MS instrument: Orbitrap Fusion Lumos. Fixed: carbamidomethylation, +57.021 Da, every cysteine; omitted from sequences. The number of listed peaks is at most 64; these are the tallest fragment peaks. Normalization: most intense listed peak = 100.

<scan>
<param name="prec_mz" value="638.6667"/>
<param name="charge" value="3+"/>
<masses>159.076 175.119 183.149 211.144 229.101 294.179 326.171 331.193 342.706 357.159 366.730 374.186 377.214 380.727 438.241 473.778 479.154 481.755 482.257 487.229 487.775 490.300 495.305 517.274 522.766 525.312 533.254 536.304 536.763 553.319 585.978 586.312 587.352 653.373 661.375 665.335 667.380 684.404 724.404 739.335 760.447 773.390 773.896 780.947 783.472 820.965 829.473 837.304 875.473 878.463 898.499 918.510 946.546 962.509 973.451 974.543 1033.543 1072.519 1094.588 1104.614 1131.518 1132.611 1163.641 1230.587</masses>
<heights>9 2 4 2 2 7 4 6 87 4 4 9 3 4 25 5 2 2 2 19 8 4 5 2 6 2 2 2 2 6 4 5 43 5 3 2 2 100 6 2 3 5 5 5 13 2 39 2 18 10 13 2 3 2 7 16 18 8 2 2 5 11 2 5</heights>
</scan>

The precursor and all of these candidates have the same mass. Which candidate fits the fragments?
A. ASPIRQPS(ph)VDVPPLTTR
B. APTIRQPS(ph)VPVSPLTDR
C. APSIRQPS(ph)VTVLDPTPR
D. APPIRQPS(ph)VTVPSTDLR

A fits best. How many b and y ions match? 16 for A, 2 for B, 6 for C and 3 for D.

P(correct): 0.99
Explained peaks: y1 (175.119), y3 (377.214), y4 (490.300), y5 (587.352), y5^2+ (294.179), y6 (684.404), y6^2+ (342.706), y7 (783.472), y8 (898.499), y13^2+ (773.390), y15^2+ (878.463), y15^3+ (585.978), b2 (159.076), b5 (525.312), b6 (653.373), b10 (1131.518), b11 (1230.587), y6-NH3 (667.380), y11-H3PO4 (1163.641), y13-H3PO4^2+ (724.404), y14-H3PO4^2+ (780.947), y15-H3PO4^2+ (829.473), b9-H3PO4 (918.510), b10-H3PO4 (1033.543), b10-H3PO4^2+ (517.274), b11-H3PO4 (1132.611), internal PI-CO (183.149), internal PI (211.144), internal PS(ph)VD (479.154), internal PIRQ (495.305), y15^3+ isotope (586.312), y13^2+ isotope (773.896)